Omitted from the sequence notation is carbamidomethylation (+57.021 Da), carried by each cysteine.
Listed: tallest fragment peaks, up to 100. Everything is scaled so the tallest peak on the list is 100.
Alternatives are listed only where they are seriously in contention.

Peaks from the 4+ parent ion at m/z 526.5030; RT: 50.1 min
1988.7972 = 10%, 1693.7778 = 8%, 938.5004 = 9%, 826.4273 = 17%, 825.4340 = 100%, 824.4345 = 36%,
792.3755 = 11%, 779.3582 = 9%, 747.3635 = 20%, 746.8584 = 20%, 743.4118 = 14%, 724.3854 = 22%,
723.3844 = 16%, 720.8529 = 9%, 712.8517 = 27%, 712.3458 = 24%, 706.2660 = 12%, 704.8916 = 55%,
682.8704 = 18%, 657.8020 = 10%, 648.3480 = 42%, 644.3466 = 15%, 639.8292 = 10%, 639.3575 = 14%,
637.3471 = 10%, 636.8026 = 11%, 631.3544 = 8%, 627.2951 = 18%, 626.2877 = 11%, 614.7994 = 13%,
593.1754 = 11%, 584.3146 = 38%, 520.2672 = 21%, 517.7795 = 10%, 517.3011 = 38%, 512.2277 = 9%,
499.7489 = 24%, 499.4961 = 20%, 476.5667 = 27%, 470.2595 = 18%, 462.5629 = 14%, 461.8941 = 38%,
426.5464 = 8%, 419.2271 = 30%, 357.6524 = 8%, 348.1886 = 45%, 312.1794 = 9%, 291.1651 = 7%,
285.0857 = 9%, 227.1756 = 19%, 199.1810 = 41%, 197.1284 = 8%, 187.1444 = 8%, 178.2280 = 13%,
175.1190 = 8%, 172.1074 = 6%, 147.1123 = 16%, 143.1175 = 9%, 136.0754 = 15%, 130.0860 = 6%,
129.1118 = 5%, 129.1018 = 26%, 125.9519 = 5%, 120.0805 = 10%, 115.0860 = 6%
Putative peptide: KIWDTVEEHDIGCTAGSGK
Conf.: 0.99
PTMs: only the fixed ones; Molecular formula: C89H139N25O32S; Theoretical neutral mass: 2101.9739 Da; Precursor error: +4.3 ppm; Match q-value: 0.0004; Neutral mass: 2101.983 Da; Order not shown by the fragments: K1-T5, E7-D10, I11-G12, S17-G18
Explained peaks: y1-H2O 129.1018 | y1-NH3 130.0860 | y1 147.1123 | y3 291.1651 | y4 348.1886 | y5 419.2271 | y6 520.2672 | b10^2 627.2951 | b5 644.3466 | b12^2 712.3458 | b12^2 isotope 712.8517 | b6 743.4118 | b13^2 792.3755

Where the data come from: Proteins were cut into peptides with trypsin. Tandem mass spectra were obtained on Orbitrap Fusion Lumos by means of HCD fragmentation.